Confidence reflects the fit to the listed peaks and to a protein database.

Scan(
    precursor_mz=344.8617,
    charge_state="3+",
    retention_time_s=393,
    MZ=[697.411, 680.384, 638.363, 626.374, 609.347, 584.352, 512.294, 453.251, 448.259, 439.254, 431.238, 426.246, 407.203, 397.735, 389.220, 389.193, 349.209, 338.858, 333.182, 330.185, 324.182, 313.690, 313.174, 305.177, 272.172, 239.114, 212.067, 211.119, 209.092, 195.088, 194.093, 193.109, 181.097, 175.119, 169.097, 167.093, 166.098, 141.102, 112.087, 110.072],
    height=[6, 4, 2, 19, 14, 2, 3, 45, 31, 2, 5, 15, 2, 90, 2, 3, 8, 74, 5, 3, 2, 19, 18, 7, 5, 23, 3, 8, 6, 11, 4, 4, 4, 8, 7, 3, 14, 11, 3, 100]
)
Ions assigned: immonium H 110.072; immonium R-NH3 112.087; int. PA-CO 141.102; int. PA 169.097; y1 175.119; a2 211.119; b2 239.114; y2 272.172; y5-NH3++ 305.177; y5++ 313.690; p-H2O+++ 338.858; y6++ 349.209; b4-H2O 389.193; y7-NH3++ 389.220; y7++ 397.735; b4 407.203; int. APTR 426.246; y8-H2O++ 439.254; y8++ 448.259; y4-NH3 512.294; y5-NH3 609.347; y5 626.374; y6-NH3 680.384; y6 697.411
Top candidate: HTPAPTRPR (confidence 99%)
Modified residues: none
Formula: C44H73N17O12
Calculated mass: 1031.5625 Da
Precursor error: +0.8 ppm
Matched intensity: 78%
Backbone bonds with an ion: 6 of 8
Neutral mass: 1031.563 Da
Order taken from the database: P5-R7

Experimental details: The sample was sourced from Homo sapiens. Recorded for this sample: strain: U2OS; material: cells; method: Q Exactive HF; fraction: F6. Peptides were generated by digestion with trypsin. Fragmentation = HCD.